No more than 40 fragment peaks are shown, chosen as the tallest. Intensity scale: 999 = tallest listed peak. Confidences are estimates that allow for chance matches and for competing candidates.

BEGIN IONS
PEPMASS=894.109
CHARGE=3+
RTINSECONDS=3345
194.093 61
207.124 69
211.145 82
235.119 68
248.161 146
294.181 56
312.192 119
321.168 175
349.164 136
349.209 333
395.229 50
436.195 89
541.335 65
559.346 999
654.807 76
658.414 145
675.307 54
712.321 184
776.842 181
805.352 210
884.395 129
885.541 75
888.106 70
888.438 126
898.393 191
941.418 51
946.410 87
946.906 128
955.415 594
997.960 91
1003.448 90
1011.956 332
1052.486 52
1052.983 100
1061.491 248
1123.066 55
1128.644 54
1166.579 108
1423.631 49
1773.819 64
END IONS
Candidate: GGPHSSGGR(me)GSQTQDEGWNIVPITTK
Confidence: doubtful
Precursor neutral mass: 2679.305 Da
Fragment annotation: 194.09 (b3-H2O); 207.12 (int(PH-CO)); 211.15 (int(PI)); 235.12 (int(PH)); 248.16 (y2); 294.18 (int(PIT-H2O)); 312.19 (int(PIT)); 321.17 (a4); 349.16 (b4); 349.21 (y3); 436.20 (b5); 541.34 (y5-H2O); 559.35 (y5); 654.81 (b14^2); 658.41 (y6); 712.32 (b15^2); 776.84 (b16^2); 805.35 (b17^2); 885.54 (y8); 888.11 (parent-H2O^3); 888.44 (parent-NH3^3); 898.39 (b18^2); 946.41 (b19-H2O^2); 946.91 (b19-NH3^2); 955.42 (b19^2); 1003.45 (b20-NH3^2); 1011.96 (b20^2); 1052.49 (b21-H2O^2); 1052.98 (b21-NH3^2); 1061.49 (b21^2); 1123.07 (y21^2); 1128.64 (y10); 1423.63 (b15)

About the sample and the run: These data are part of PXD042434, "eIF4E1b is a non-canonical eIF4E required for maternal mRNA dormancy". The specimen is from Danio rerio. The protease here was trypsin. Fragmentation technique: HCD.